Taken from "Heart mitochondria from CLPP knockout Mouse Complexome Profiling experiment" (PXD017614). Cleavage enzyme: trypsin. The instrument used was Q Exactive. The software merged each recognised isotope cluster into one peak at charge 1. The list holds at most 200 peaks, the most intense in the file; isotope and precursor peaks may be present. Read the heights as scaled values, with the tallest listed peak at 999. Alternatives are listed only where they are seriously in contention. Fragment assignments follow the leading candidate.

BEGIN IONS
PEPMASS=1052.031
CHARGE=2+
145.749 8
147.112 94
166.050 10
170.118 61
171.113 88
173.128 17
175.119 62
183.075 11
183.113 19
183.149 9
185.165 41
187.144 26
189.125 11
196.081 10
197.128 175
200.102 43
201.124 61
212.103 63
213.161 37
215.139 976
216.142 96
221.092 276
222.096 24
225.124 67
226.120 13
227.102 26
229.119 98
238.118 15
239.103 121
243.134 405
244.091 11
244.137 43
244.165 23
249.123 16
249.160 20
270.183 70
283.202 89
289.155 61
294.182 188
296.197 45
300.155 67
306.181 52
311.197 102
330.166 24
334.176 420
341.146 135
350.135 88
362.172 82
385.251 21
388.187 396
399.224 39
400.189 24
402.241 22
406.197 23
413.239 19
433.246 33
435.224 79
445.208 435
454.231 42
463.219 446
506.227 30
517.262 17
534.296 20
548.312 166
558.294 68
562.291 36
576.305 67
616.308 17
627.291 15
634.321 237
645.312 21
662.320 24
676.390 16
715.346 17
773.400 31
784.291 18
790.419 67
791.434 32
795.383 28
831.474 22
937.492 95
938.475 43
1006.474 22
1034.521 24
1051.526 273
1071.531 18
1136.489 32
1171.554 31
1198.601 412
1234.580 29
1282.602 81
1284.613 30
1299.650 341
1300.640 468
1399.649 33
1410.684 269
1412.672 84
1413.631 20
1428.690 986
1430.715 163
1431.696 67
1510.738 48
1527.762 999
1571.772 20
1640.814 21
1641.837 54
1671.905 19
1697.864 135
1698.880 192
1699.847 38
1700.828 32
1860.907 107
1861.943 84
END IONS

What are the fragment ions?
mz,ion
147.112,y1 +K
294.182,y2 +F
634.321,y5 +PNE
790.419,y6 +R
937.492,y7 +F
1198.601,y9 +FN
1299.650,y10 +T
1428.690,y11 +E
1527.762,y12 +V
1697.864,y14 +GL
243.134,b2 +EI
406.197,b3 +Y
463.219,b4 +G
576.305,b5 +L
616.308,y5-H2O
773.400,y6-NH3
517.262,y8-H2O^2
1410.684,y11-H2O
1510.738,y12-NH3
225.124,b2-H2O
388.187,b3-H2O
445.208,b4-H2O
558.294,b5-H2O
1034.521,b9-H2O
215.139,a2
435.224,a4
548.312,a5
171.113,GL internal
185.165,LV-CO internal
201.124,VE-CO internal
212.103,PN internal
213.161,LV internal
221.092,YG internal
229.119,VE internal
244.091,NE internal
249.123,TF internal
270.183,GLV internal
330.166,VET internal
334.176,IYG internal
341.146,PNE internal
399.224,GLVE internal
433.246,YGLV internal
216.142,a2 iso1
222.096,YG internal iso1
244.137,b2 iso1
1698.880,y14 iso1

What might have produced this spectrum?
1. EIYGLVETFNFRPNEFK (confidence 0.99)

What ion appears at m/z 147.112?
You are looking at y1 at m/z 147.112, which corresponds to the last residue (K), charge 1+.

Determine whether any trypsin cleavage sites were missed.
Count: 0.

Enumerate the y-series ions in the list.
y1, y2, y5, y6, y7, y9, y10, y11, y12 and y14.

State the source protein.
ATP synthase mitochondrial F1 complex assembly factor 1 (Atpaf1, Q811I0), residues 282 to 298.